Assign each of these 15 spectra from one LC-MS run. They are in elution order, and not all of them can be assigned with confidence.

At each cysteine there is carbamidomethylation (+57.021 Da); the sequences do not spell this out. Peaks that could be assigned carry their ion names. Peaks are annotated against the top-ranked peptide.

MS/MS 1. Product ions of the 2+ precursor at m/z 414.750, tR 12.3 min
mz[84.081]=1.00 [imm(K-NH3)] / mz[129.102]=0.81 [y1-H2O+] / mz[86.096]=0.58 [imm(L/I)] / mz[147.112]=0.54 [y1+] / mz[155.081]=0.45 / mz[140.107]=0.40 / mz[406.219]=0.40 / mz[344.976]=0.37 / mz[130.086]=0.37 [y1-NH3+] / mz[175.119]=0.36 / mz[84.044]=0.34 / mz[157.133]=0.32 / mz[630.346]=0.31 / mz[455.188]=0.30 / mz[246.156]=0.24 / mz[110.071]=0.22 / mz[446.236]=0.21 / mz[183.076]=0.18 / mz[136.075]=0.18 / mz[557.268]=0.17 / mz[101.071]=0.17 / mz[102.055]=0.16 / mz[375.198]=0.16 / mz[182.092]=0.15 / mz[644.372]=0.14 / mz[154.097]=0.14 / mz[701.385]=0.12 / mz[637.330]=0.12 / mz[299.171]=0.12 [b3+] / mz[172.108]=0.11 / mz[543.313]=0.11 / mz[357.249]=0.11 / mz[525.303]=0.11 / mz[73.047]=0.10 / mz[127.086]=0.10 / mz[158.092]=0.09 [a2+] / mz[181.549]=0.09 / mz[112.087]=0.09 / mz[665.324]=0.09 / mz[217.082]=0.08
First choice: NALAIAGAK
Confidence: 0.50
Alternative assignments: nothing close
Measured neutral mass: 827.485 Da

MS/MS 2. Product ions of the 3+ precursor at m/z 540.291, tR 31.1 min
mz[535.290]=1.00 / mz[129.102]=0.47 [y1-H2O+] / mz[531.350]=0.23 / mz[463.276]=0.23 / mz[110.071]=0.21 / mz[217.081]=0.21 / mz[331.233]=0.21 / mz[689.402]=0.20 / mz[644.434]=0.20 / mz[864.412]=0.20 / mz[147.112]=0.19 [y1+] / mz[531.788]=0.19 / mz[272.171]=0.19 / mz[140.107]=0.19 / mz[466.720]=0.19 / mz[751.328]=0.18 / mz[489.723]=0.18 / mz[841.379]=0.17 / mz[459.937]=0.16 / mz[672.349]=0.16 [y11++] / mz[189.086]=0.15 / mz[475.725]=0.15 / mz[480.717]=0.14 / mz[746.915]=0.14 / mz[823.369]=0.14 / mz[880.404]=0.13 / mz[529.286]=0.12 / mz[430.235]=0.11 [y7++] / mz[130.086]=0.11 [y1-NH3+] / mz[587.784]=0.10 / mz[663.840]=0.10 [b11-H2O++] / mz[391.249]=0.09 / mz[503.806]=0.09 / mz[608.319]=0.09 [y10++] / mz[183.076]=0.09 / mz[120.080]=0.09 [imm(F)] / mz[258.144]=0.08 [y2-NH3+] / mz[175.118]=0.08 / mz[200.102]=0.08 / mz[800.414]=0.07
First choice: FKQLQDEREAVQK
Confidence: 0.90
Alternative assignments: nothing close
Monoisotopic mass: 1617.8475 Da
Organism: Homo sapiens
Measured neutral mass: 1617.851 Da
Order taken from the database: F1-K2, L4-D6, E7-Q12

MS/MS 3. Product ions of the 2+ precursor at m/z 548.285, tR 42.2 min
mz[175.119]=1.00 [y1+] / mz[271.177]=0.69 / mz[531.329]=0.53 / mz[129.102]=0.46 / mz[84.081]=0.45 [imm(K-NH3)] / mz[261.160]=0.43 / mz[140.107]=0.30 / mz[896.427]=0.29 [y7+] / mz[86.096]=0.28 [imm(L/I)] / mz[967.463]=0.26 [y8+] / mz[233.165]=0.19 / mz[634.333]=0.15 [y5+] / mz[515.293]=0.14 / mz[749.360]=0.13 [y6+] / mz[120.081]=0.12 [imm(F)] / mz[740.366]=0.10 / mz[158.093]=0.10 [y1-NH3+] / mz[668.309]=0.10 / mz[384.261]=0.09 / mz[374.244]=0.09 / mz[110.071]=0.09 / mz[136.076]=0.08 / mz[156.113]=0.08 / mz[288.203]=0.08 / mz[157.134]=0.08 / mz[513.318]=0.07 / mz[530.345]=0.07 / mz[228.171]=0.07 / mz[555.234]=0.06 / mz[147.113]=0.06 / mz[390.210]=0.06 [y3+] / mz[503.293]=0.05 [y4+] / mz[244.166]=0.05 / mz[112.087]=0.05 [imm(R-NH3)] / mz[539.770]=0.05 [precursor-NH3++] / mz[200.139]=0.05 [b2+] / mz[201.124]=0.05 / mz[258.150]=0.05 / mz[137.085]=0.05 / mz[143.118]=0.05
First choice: KAFDMISQR
Confidence: 0.99
Alternative assignments: nothing close
Monoisotopic mass: 1094.5543 Da
Organism: Homo sapiens
Measured neutral mass: 1094.555 Da
Order taken from the database: S7-Q8

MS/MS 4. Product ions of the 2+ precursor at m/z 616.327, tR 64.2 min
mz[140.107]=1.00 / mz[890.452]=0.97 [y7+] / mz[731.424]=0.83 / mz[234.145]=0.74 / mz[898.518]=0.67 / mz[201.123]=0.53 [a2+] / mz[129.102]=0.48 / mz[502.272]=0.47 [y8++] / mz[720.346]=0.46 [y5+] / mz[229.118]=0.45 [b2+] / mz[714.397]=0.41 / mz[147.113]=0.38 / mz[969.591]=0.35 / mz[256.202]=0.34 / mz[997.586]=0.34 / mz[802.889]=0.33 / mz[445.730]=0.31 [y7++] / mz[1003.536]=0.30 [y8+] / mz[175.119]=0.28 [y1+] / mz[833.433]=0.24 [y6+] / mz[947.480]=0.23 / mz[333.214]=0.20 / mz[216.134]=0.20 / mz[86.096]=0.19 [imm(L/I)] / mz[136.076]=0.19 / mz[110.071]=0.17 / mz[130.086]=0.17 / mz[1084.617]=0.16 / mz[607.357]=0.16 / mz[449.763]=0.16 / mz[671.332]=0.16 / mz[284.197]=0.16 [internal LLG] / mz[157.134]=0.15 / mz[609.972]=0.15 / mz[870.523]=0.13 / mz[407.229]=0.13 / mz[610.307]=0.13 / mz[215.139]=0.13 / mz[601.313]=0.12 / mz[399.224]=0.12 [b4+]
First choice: DLLGLCEQKR
Confidence: 0.99
Alternative assignments: nothing close
Monoisotopic mass: 1230.6391 Da
Organism: Homo sapiens
Measured neutral mass: 1230.639 Da
Order taken from the database: D1-L2, C6-K9

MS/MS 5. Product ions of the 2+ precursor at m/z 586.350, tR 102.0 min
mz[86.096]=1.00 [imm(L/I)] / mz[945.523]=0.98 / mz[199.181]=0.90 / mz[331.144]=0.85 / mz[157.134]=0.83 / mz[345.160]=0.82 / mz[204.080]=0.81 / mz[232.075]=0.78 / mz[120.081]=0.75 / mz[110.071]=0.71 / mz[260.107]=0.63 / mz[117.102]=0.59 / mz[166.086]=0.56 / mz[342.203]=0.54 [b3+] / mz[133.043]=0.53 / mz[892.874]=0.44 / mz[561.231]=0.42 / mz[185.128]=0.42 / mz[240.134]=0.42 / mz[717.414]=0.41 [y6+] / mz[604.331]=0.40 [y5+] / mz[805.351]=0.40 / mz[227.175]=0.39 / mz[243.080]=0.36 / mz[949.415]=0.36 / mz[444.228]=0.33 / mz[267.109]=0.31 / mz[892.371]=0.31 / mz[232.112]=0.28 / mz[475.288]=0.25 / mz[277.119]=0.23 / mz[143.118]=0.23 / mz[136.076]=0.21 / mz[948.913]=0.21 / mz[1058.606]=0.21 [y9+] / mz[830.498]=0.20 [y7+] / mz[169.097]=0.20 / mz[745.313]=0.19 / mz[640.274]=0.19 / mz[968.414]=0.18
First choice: LDILISELQK
Confidence: 0.60
Alternative assignments: LIDLISELQK 0.30
The order of two neighbouring residues is in doubt.
Measured neutral mass: 1170.685 Da

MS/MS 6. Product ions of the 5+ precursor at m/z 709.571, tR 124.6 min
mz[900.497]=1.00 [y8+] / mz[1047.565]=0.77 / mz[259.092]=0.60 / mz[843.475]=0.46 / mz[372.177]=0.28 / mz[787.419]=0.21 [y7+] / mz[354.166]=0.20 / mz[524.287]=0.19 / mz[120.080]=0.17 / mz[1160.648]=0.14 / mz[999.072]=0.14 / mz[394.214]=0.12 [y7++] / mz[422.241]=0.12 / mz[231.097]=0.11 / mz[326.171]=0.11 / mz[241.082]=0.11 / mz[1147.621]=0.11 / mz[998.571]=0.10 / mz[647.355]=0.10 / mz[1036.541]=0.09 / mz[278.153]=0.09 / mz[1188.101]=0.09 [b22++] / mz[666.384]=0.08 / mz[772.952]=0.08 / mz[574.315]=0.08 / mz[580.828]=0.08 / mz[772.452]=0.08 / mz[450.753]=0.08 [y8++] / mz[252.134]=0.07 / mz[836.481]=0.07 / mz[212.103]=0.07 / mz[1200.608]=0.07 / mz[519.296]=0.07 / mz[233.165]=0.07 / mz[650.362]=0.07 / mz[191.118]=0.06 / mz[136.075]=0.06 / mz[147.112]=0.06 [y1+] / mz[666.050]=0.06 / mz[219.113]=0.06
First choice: GTQGAEEVLRAHEEQLKEAQAVPATLPELEATK
Confidence: 0.60
Alternative assignments: nothing close
Measured neutral mass: 3542.819 Da
Further peaks fit a co-eluting peptide: EEIFGPVQQIMK/2 at m/z 709.87, with b2+ 259.092, y2+ 278.153, b3+ 372.177, y4+ 519.296, y5+ 647.355, y7+ 843.475, y9+ 1047.565, y10+ 1160.648

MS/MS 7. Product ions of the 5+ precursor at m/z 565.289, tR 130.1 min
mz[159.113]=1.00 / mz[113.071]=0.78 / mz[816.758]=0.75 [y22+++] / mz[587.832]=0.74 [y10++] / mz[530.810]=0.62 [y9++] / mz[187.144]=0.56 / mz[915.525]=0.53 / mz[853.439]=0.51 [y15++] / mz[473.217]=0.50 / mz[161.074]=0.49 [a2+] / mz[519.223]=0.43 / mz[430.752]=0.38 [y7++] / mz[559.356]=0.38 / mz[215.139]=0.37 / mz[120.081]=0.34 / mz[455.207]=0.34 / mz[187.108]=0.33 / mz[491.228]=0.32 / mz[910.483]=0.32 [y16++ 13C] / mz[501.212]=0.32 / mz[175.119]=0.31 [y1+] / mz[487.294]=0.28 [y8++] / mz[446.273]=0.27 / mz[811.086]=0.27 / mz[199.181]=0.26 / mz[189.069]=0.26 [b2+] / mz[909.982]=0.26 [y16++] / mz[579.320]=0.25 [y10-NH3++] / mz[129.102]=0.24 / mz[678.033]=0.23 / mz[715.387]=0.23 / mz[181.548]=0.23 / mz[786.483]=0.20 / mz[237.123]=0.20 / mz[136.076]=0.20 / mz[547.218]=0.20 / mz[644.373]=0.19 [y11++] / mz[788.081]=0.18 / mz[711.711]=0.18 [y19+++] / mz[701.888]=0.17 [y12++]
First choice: GMSVSDLADKLSTDDLNSLIAHAHRR
Confidence: 0.90
Alternative assignments: nothing close
Monoisotopic mass: 2821.4141 Da
Organism: Homo sapiens
Measured neutral mass: 2821.409 Da
Order taken from the database: G1-M2, S3-V4, S5-L7, A8-K10, S12-D14, I20-R25

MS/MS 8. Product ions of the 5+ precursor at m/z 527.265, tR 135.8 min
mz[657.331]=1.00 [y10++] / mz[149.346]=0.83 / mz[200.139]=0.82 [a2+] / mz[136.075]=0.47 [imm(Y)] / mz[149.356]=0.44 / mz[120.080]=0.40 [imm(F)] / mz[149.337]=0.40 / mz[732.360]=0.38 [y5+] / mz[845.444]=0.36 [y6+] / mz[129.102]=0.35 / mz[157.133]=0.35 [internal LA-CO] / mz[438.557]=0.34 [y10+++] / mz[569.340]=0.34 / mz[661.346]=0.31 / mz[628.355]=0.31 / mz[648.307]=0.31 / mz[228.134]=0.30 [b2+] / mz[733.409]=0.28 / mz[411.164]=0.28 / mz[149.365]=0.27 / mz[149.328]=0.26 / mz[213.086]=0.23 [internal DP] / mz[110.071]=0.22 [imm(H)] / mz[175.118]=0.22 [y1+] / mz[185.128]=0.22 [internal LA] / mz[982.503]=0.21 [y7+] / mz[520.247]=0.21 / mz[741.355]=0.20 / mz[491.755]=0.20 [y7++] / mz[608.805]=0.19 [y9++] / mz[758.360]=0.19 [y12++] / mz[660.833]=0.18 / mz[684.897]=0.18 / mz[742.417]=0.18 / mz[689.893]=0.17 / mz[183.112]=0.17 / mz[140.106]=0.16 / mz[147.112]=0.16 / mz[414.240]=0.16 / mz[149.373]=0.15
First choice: NLLALDKDSFSDPYAHICFLHR
Confidence: 0.90
Alternative assignments: nothing close
Monoisotopic mass: 2631.2904 Da
Organism: Homo sapiens
Measured neutral mass: 2631.289 Da
Order taken from the database: N1-L2, L3-F10, S11-D12, Y14-A15, C18-H21

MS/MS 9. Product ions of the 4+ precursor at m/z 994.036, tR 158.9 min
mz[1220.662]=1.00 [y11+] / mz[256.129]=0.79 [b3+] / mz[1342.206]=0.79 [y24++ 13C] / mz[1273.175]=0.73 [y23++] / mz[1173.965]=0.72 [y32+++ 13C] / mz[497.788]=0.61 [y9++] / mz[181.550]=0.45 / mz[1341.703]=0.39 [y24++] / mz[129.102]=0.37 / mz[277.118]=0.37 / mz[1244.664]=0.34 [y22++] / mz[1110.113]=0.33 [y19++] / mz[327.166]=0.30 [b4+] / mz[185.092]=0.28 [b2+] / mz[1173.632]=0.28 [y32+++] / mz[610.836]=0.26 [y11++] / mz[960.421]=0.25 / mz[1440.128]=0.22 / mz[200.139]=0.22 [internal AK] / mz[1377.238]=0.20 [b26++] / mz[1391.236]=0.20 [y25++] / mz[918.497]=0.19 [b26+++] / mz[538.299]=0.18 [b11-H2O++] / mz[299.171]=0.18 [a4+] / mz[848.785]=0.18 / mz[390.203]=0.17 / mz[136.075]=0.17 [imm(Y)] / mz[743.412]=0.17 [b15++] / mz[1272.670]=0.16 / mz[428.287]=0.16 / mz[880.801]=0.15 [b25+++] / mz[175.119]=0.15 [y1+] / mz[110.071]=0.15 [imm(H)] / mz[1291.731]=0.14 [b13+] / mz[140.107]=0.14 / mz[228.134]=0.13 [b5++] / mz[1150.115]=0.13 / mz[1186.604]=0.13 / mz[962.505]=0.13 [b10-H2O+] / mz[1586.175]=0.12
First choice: [Acetyl]-AAAAKPNNLSLVVHGPGDLRLENYPIPEPGPNEVLLR
Confidence: 0.90
Alternative assignments: nothing close
Monoisotopic mass: 3972.1221 Da
Organism: Homo sapiens
Measured neutral mass: 3972.115 Da
Order taken from the database: A1-A2, P6-V12, P16-D18, L19-P25, P27-E28, P29-L36

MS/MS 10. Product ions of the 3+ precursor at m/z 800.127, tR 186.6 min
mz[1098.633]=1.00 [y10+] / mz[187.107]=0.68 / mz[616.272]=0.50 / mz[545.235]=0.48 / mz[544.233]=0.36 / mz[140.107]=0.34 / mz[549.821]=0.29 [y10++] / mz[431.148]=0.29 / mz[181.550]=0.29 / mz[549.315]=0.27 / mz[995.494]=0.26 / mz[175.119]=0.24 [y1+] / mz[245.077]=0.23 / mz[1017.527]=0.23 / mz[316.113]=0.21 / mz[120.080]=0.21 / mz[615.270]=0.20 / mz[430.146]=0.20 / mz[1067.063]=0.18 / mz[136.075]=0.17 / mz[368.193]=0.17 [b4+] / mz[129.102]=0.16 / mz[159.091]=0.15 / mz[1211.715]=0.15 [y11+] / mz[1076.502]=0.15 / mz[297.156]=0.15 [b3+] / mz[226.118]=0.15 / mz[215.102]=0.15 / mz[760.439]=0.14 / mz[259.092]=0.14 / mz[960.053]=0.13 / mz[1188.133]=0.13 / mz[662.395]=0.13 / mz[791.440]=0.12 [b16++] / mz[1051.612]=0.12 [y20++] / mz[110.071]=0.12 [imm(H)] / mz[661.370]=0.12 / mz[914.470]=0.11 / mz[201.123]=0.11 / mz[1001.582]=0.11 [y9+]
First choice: APQALASILQGHLPPSALLTMLR
Confidence: 0.90
Alternative assignments: nothing close
Monoisotopic mass: 2397.3566 Da
Organism: Homo sapiens
Measured neutral mass: 2397.359 Da
Order taken from the database: A1-Q3, L5-H12, P15-S16, A17-L22

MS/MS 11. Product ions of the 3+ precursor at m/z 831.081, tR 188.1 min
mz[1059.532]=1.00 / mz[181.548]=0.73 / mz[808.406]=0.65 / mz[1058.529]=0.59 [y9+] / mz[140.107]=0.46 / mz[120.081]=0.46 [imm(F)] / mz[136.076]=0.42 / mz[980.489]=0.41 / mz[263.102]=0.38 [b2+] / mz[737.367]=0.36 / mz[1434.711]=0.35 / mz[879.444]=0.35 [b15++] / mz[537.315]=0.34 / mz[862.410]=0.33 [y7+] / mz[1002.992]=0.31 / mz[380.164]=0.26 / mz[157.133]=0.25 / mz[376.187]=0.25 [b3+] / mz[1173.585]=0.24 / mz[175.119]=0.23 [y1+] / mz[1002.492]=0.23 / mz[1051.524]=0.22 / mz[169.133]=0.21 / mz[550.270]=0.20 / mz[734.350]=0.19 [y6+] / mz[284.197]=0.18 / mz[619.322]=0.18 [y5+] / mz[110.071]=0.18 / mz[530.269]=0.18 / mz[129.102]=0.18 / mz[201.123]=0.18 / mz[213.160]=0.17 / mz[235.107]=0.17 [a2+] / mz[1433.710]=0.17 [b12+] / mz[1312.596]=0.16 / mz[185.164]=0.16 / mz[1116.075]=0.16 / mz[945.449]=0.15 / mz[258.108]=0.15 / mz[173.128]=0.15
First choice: FDILCVVRDTVDPVQDEMLAR
Confidence: 0.90
Alternative assignments: nothing close
Monoisotopic mass: 2490.2247 Da
Organism: Homo sapiens
Measured neutral mass: 2490.221 Da
Order taken from the database: F1-D2, L4-D12, P13-V14, E17-A20

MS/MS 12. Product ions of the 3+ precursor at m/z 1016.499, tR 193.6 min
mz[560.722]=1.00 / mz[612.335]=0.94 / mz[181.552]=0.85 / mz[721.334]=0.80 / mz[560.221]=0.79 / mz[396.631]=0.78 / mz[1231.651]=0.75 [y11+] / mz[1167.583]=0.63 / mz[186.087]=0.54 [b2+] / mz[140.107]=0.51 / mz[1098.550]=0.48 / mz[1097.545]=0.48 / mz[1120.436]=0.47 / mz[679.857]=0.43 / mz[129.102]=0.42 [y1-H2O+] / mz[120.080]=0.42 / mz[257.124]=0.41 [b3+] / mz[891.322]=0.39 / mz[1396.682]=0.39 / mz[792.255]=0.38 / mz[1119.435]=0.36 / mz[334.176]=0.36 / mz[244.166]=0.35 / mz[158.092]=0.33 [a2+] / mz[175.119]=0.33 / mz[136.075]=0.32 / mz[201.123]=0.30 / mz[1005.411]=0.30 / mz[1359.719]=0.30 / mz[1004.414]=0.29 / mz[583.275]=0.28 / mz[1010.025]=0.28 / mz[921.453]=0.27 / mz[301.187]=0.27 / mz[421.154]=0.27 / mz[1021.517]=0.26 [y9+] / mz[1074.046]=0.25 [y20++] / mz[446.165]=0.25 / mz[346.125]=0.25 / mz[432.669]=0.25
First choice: NAATEDLWESLENASGKPIAAVMNTWTK
Confidence: 0.60
Alternative assignments: nothing close
Measured neutral mass: 3046.475 Da

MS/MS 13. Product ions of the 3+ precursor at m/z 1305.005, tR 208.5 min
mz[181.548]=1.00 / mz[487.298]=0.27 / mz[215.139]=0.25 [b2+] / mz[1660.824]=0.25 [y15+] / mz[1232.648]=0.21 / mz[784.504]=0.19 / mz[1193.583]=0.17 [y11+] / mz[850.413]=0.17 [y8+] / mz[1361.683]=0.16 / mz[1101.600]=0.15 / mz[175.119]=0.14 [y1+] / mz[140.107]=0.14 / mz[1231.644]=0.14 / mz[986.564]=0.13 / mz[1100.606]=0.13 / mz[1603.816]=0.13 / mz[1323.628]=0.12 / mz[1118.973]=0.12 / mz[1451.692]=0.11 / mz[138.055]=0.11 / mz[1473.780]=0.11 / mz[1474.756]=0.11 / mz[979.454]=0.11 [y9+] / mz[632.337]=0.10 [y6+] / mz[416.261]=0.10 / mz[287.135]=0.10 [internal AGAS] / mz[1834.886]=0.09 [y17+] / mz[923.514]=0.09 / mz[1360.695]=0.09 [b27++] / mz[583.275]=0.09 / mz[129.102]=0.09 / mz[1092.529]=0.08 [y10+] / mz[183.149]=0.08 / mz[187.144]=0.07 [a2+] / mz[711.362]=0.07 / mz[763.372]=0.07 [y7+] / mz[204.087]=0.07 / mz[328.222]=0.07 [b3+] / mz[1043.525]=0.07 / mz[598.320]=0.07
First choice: TLLPNLYHVGGASWAGASGLLSSPIQETLESMAGEVTR
Confidence: 0.90
Alternative assignments: nothing close
Monoisotopic mass: 3911.9728 Da
Organism: Homo sapiens
Measured neutral mass: 3911.993 Da
Order taken from the database: T1-L2, P4-L21, P24-E27, A33-T37

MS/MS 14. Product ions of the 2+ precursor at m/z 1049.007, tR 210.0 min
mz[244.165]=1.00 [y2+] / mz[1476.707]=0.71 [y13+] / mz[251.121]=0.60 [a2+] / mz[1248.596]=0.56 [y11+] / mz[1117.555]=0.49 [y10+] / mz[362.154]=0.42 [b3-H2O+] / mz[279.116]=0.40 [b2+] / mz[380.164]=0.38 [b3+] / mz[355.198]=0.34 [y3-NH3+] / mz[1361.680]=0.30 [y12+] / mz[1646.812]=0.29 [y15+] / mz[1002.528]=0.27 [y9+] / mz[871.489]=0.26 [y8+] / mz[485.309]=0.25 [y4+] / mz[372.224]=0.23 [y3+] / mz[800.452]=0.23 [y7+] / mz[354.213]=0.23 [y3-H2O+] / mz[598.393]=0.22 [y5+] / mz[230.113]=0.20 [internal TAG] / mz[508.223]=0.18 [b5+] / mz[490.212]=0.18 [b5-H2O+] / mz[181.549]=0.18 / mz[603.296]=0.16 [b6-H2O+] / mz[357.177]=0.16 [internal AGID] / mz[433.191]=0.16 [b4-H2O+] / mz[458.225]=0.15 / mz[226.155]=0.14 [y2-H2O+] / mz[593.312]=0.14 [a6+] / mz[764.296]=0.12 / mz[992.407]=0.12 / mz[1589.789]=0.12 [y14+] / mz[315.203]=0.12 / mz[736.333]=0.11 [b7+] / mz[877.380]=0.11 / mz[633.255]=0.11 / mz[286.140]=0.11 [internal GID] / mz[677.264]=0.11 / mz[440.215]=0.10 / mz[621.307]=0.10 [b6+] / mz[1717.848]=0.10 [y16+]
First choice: MFTAGIDLMDMASDILQPK
Confidence: 0.99
Alternative assignments: nothing close
Monoisotopic mass: 2095.9992 Da
Organism: Homo sapiens
Measured neutral mass: 2095.999 Da
Order taken from the database: M1-F2, S13-D14, P18-K19

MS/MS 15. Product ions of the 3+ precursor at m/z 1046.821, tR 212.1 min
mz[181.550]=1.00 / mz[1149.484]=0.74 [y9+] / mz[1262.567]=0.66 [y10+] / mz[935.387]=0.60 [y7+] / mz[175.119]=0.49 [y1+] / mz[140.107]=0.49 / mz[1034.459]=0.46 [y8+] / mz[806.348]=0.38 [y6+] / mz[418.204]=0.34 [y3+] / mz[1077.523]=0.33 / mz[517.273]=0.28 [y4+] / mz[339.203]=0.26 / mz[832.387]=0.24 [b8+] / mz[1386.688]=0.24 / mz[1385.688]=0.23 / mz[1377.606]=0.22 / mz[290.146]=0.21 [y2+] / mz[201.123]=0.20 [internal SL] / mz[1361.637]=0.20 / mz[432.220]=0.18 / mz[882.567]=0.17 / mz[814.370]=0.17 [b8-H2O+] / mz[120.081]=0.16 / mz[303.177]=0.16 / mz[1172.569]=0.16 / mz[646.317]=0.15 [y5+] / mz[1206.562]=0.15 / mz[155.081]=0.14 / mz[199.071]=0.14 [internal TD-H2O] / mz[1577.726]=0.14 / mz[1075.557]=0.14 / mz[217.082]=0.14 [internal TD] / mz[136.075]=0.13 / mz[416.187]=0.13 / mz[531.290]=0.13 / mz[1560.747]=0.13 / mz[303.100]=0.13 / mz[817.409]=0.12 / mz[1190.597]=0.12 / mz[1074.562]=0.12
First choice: GTMSLQDVLTDLSAESEVLDVECEVQDR
Confidence: 0.90
Alternative assignments: nothing close
Monoisotopic mass: 3137.4380 Da
Organism: Homo sapiens
Measured neutral mass: 3137.441 Da
Order taken from the database: G1-V8, L9-V18

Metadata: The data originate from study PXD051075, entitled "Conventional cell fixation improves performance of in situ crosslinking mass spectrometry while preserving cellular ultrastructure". The study's record names Escherichia coli and Homo sapiens. Sample conditions: strain: A549; material: cells; treatment: 4% formaldehyde fixation; dose: 1 mM labeling reagent; time: 30 min labeling; medium: Ham's F-12K with 10% FBS. Peptides were produced with trypsin as the protease. MS/MS on Orbitrap Eclipse, fragmentation by HCD.